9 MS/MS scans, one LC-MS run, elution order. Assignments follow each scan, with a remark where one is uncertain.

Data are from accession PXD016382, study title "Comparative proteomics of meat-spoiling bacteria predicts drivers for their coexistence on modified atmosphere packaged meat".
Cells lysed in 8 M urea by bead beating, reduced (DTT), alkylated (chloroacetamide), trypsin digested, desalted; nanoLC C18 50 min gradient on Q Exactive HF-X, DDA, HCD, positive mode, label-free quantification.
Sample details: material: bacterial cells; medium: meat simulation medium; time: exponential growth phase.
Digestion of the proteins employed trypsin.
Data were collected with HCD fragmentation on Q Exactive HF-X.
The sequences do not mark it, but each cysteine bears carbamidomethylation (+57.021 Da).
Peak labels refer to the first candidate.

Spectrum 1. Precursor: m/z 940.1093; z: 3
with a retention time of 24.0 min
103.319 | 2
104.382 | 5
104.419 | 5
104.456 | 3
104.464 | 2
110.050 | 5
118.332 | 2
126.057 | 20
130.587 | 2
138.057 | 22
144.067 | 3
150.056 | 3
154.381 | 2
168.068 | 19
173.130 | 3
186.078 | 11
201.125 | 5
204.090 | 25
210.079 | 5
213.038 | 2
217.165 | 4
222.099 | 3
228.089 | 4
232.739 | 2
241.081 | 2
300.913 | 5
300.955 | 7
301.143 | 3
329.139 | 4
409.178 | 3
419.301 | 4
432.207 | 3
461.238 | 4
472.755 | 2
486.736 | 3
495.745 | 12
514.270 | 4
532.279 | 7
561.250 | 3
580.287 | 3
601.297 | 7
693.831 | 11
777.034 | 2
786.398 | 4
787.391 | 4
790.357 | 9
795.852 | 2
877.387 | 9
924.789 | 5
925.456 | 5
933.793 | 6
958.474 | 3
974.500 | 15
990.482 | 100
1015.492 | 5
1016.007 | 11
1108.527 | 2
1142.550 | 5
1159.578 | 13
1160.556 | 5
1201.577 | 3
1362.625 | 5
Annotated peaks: none
Candidate: none found

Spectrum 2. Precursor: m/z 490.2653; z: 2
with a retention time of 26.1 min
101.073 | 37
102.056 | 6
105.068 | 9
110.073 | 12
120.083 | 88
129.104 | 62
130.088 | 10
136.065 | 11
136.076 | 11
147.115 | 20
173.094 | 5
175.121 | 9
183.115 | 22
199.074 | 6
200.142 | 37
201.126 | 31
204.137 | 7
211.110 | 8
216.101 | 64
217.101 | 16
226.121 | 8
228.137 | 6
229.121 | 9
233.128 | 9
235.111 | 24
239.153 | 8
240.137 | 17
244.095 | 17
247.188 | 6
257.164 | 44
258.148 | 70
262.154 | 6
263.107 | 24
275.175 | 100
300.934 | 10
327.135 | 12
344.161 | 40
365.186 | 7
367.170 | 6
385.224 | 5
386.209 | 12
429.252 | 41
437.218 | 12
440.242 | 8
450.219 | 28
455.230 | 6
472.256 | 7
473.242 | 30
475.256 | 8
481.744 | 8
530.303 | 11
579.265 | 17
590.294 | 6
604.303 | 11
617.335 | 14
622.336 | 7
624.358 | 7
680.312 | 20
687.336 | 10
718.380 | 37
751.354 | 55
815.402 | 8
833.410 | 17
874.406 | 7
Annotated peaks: none
Candidate: not identified

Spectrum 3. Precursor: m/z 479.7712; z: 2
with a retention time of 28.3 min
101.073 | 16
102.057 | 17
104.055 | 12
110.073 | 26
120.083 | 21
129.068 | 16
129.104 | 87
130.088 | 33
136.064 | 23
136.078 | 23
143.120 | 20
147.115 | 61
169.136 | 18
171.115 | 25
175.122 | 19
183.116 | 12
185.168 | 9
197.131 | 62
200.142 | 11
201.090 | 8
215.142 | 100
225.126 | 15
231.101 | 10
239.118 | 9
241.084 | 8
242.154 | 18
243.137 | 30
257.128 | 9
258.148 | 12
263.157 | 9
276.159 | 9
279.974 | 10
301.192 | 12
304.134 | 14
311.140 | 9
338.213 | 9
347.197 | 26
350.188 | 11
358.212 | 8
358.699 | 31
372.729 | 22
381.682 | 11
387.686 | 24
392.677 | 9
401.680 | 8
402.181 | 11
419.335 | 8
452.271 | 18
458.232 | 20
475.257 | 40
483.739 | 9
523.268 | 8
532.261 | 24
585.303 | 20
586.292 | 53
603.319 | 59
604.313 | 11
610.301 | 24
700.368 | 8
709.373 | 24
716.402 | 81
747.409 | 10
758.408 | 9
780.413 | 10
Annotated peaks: 215.142 is a2; 129.104 is y1-H2O; 716.402 is y6; 147.115 is y1; 603.319 is y5; 586.292 is y5-NH3; 475.257 is y4; 130.088 is y1-NH3; 243.137 is b2; 347.197 is y3; 585.303 is y5-H2O; 458.232 is y4-NH3; 242.154 is internal IQ; 102.057 is a1; 101.073 is Q immonium; 225.126 is b2-H2O; 258.148 is y2-H2O; 350.188 is y6-NH3++; 257.128 is internal QQ; 276.159 is y2; 338.213 is b3-H2O; 201.090 is internal AE
Candidate: EIIQQAEK
Confidence in the match: very high
PTMs: none
Intensity explained: 53%
Bonds covered: 6 of 7

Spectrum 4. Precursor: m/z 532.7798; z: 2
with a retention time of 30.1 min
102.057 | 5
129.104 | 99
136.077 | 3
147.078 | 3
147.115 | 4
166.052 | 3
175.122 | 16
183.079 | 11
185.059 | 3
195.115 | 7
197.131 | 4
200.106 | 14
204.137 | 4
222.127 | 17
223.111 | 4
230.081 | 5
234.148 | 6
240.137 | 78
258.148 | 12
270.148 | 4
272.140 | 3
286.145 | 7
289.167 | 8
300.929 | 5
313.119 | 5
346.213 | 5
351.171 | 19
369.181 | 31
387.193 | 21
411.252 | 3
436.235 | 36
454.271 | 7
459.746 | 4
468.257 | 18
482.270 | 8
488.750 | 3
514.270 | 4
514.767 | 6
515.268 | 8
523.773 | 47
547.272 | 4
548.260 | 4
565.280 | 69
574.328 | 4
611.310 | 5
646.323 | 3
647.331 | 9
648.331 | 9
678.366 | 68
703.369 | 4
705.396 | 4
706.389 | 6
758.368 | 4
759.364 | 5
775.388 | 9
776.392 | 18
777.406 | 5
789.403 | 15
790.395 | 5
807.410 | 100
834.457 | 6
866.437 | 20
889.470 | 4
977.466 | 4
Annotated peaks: 807.410 is y6; 240.137 is b2-H2O; 565.280 is y4; 678.366 is y5; 523.773 is p-H2O++; 436.235 is y3; 369.181 is b3-H2O; 387.193 is b3; 468.257 is y7++; 776.392 is b6; 175.122 is y1; 789.403 is y6-H2O; 258.148 is b2; 482.270 is b4-H2O; 289.167 is y2; 759.364 is b6-NH3; 102.057 is a1; 611.310 is b5-H2O; 547.272 is y4-H2O; 459.746 is y7-NH3++; 272.140 is y2-NH3
Candidate: EKEIEFNR
Confidence in the match: very high
PTMs: none
Intensity explained: 61%
Bonds covered: 7 of 7

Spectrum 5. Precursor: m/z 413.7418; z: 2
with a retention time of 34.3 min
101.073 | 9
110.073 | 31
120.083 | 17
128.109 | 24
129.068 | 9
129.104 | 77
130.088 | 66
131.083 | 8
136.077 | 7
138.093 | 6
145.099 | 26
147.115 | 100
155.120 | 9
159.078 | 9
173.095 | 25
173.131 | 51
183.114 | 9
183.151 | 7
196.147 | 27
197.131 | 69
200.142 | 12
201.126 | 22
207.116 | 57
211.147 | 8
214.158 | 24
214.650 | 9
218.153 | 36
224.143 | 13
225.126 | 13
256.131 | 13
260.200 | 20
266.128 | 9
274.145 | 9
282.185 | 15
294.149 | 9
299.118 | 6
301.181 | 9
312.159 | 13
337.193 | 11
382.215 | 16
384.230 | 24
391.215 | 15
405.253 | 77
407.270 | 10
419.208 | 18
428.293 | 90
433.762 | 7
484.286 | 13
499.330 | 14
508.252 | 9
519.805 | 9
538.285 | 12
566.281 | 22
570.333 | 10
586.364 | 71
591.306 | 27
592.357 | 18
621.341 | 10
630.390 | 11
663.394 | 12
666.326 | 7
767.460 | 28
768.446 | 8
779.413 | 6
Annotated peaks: none
Candidate: unassigned

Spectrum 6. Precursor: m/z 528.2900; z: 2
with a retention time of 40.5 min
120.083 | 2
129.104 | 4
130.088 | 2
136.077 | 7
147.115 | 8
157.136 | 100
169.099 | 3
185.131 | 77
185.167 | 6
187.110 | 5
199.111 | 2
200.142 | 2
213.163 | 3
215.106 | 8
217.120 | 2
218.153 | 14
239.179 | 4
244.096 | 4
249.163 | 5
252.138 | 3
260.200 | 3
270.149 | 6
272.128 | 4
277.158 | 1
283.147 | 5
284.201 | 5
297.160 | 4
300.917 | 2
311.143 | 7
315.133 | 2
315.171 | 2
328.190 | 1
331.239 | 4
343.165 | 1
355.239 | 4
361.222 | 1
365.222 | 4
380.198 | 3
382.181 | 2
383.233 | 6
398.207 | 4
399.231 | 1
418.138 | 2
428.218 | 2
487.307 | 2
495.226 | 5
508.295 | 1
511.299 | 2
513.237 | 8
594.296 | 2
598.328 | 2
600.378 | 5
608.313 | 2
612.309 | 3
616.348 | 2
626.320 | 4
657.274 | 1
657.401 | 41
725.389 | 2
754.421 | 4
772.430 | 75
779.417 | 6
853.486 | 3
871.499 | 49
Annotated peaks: none
Candidate: not identified

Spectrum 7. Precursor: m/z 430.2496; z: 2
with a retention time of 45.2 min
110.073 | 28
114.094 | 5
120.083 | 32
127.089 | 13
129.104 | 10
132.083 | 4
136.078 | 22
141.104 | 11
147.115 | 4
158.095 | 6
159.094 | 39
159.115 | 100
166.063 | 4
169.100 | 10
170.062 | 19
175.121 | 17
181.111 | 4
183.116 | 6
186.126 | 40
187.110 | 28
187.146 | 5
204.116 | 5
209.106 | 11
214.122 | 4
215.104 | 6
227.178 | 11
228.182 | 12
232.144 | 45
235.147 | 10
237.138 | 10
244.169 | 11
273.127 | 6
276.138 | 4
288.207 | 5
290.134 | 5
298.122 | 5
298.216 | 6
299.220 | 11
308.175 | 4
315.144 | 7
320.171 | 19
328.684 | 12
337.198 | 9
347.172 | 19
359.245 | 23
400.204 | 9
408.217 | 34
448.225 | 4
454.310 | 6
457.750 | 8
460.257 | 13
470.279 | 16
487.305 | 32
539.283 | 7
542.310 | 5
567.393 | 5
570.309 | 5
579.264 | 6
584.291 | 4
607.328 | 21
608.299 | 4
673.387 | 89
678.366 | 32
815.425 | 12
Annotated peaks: 159.115 is a2; 673.387 is y5; 159.094 is W immonium; 487.305 is y4; 187.110 is b2; 359.245 is y3; 175.121 is y1; 470.279 is y4-NH3; 328.684 is y5-NH3++; 169.100 is b2-H2O; 337.198 is y5++; 158.095 is y1-NH3; 288.207 is y2
Candidate: SVWQALR
Confidence in the match: high
PTMs: none
Intensity explained: 39%
Bonds covered: 5 of 6
Probably co-isolated: NVYVHAFLDGR, charge 3, m/z 430.90; its peaks: 214.122 is b2; 232.144 is y2; 347.172 is y3; 460.257 is y4; 607.328 is y5; 678.366 is y6; 815.425 is y7

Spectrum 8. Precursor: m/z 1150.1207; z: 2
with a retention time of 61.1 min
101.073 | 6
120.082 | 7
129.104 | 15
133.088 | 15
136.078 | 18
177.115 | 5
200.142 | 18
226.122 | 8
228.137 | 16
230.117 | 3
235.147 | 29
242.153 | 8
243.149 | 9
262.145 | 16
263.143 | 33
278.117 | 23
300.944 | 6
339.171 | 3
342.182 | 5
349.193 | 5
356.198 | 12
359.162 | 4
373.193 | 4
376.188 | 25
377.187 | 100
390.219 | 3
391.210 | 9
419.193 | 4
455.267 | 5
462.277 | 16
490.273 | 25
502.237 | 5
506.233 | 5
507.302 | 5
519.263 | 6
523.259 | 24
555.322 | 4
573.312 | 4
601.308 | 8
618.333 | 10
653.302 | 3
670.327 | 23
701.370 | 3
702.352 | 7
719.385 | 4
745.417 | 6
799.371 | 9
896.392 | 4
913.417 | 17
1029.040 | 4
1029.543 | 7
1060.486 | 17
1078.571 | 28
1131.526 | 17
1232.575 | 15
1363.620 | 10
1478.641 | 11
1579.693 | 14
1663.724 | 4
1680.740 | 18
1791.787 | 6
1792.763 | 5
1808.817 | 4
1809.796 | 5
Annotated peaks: none
Candidate: no peptide assigned

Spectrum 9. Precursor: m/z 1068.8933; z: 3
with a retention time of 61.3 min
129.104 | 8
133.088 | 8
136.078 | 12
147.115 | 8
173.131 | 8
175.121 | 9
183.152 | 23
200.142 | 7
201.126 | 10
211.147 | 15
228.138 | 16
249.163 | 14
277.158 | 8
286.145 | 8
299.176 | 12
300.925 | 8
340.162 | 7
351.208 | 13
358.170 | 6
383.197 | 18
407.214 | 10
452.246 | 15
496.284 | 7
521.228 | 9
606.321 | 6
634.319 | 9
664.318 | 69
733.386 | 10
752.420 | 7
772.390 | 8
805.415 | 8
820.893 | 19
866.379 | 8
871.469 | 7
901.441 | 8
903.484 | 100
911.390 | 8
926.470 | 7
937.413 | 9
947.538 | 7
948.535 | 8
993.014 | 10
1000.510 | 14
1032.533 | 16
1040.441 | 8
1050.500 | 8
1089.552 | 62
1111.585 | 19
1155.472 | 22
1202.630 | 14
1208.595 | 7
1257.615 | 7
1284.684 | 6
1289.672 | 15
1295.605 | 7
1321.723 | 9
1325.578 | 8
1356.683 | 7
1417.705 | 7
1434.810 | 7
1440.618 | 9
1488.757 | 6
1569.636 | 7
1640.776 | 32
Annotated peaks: none
Candidate: no reliable match